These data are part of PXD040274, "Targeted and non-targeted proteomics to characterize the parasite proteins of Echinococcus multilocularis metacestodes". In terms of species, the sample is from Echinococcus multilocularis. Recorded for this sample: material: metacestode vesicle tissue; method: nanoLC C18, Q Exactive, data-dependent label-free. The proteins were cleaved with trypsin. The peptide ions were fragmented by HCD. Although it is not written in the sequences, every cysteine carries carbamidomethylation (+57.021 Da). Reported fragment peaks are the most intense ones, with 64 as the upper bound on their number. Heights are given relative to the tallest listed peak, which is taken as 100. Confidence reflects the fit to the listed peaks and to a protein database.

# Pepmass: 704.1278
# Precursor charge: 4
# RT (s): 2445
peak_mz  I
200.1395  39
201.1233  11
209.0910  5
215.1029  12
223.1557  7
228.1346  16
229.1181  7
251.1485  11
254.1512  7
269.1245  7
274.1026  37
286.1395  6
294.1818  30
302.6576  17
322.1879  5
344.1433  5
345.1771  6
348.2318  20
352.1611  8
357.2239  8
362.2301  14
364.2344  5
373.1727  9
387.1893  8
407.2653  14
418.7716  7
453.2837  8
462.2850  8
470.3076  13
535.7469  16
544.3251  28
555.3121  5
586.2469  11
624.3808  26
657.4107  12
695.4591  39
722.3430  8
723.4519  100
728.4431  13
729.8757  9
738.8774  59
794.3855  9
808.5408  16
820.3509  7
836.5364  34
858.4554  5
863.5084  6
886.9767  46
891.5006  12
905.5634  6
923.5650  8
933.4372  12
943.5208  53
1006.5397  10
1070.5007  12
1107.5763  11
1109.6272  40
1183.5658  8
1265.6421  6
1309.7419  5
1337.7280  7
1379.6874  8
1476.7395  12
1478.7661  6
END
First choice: SLRLPGVISADVEPGGGTTDYAIHIFK, probability 0.99
Modified residues: none
Theoretical neutral mass: 2812.4759 Da
Cleavages seen: 19 of 26
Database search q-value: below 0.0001
Protein: L-threonine 3-dehydrogenase, mitochondrial (EmuJ_000511900, A0A068Y017)
Residues: 205-231
Peak assignments: 201.1233 b2 | 215.1029 DV internal | 223.1557 IH-CO internal | 229.1181 VE internal | 251.1485 IH internal | 254.1512 PGV internal | 269.1245 PGGG internal | 274.1026 SAD internal | 286.1395 ADV internal | 294.1818 y2 | 322.1879 AIH internal | 344.1433 DVE internal | 357.2239 b3 | 362.2301 b7²⁺ | 364.2344 IHI internal | 373.1727 SADV internal | 387.1893 ISAD internal | 407.2653 y3 | 418.7716 b8²⁺ | 453.2837 b4-NH3 | 462.2850 b9²⁺ | 470.3076 b4 | 544.3251 y4 | 555.3121 b11²⁺ | 624.3808 b6 | 657.4107 y5 | 695.4591 a7 | 723.4519 b7 | 728.4431 y6 | 729.8757 y14-H2O²⁺ | 738.8774 y14²⁺ | 794.3855 y15-H2O²⁺ | 808.5408 a8 | 836.5364 b8 | 891.5006 y7 | 905.5634 b9-H2O | 923.5650 b9 | 1006.5397 y8 | 1107.5763 y9 | 1109.6272 b11 | 1265.6421 y11 | 1309.7419 a13 | 1337.7280 b13 | 1379.6874 y13 | 1476.7395 y14